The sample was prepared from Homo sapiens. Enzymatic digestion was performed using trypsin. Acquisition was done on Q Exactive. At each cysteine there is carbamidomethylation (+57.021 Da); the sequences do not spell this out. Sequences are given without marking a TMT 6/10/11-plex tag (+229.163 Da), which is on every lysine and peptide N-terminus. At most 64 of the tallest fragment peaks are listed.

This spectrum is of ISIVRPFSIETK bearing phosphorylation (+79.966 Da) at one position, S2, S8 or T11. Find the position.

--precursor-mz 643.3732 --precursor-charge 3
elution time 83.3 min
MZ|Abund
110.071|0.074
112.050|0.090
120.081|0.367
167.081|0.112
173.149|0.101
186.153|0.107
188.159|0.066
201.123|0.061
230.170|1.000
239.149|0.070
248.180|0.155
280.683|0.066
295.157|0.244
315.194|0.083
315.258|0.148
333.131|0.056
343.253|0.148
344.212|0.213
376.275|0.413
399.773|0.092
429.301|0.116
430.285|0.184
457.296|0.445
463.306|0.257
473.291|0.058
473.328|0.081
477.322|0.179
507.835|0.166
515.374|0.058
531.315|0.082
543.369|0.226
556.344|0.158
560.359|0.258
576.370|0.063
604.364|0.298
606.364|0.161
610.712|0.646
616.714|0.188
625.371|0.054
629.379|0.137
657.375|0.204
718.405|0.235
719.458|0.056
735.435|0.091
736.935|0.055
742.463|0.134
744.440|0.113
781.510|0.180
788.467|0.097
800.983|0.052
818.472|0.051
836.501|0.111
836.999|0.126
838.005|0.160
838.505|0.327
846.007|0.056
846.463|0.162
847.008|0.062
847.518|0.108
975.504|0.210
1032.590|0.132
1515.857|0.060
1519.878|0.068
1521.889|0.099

y2 at 477.322 and y3 at 606.364 can be matched with the modification on S8, but not with it on T11. Fits S8, not S2: b5++ at 399.773, b2 at 430.285 and b3 at 543.369. So it is S8: ISIVRPFS[+79.9663]IETK.

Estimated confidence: 99%
Peak annotations:
120.081 imm. F
230.170 whole tag
315.258 a1
343.253 b1
376.275 y1
399.773 b5++
430.285 b2
477.322 y2
515.374 a3
543.369 b3
556.344 b8-H3PO4++
606.364 y3
610.712 precursor-H3PO4+++
744.440 y11-H3PO4++
781.510 b5-NH3
788.467 y5-H3PO4
1032.590 y7-H3PO4